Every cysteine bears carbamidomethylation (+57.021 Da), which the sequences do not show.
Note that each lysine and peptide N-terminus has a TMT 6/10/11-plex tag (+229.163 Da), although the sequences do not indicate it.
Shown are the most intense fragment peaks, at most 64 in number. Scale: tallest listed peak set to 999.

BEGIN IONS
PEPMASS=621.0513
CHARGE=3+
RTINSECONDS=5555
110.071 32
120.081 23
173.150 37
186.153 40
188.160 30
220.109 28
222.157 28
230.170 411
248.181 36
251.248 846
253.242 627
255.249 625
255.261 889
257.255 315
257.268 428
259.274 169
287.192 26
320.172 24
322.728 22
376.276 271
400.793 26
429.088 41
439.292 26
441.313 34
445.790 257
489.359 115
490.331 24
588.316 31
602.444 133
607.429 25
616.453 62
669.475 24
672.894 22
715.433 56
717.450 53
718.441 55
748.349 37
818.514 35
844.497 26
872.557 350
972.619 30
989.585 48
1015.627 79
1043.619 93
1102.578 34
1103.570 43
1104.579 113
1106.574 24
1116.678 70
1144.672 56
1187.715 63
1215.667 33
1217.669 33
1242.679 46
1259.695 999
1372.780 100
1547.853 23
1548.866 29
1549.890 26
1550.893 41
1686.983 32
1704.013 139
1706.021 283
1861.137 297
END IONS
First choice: GKLDGNTDLIK
Probability correct: 99%
Could also be: -
Elemental formula: C74[13C]12H148N17[15N]3O24; Calculated monoisotopic mass: 1860.1289 Da; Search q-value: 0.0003; Source protein: Isocitrate dehydrogenase [NADP] (A0A3Q2DA04); Taxon: Cyprinodon variegatus; Residues whose order the peaks leave open: L3-D4, G5-N6
What each peak is:
| m/z | ion |
|---|---|
| 230.170 | whole tag |
| 287.192 | b_1 |
| 322.728 | b_2(2+) |
| 376.276 | y_1 |
| 489.359 | y_2 |
| 602.444 | y_3 |
| 616.453 | a_2 |
| 818.514 | y_5 |
| 872.557 | b_4 |
| 989.585 | y_7 |
| 1015.627 | a_6 |
| 1043.619 | b_6 |
| 1116.678 | a_7 |
| 1144.672 | b_7 |
| 1242.679 | b_8-NH3 |
| 1259.695 | b_8 |
| 1372.780 | b_9 |
| 1861.137 | parent |

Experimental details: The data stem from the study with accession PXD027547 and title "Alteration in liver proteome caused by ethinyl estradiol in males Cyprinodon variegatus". The sample was prepared from Cyprinodon variegatus. The peptides result from digestion with trypsin. Measurements were performed with LTQ Orbitrap Elite as the instrument.